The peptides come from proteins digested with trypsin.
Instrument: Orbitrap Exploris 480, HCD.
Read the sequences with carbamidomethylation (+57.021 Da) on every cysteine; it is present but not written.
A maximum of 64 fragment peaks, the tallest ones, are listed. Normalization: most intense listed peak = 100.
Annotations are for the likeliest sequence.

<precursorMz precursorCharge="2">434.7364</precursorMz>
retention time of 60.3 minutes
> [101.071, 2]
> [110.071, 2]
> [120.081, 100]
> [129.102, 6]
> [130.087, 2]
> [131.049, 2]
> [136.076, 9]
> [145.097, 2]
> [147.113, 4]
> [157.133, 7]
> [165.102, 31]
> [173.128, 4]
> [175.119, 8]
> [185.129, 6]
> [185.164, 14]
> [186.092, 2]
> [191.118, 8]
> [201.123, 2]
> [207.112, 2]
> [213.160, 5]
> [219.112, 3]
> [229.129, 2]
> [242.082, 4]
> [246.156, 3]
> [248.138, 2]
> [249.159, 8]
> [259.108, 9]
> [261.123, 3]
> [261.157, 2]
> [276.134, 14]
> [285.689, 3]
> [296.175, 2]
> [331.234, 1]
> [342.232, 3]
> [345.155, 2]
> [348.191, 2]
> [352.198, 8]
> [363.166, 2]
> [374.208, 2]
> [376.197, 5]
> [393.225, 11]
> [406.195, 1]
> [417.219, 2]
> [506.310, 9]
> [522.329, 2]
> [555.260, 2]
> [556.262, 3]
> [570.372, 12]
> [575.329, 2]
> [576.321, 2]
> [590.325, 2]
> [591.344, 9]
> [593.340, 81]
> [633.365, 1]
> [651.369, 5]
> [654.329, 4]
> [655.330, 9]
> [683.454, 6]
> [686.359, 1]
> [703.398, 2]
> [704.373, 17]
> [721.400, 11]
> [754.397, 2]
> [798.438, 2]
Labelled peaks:
y1: 175.119
y2: 246.156
y3: 393.225
y4: 506.310
y5: 593.340
y6: 721.400
b2: 276.134
b3: 363.166
y2-NH3: 229.129
y3-NH3: 376.197
y5-H2O: 575.329
y6-NH3: 704.373
y6-H2O++: 352.198
b2-NH3: 259.108
b3-H2O: 345.155
a2: 248.138
int. SI-CO: 173.128
int. FA-CO: 191.118
int. SI: 201.123
int. FA: 219.112
int. SIF: 348.191
immonium Q: 101.071
immonium F: 120.081
Ranking:
* FQSIFAR, 0.99
Elemental formula: C41H61N11O10 | Calculated mass: 867.4603 Da | Mass error: -2.3 ppm | Intensity explained: 62% | Cleavages seen: 6 of 6 | Taxon: Bacteroides intestinalis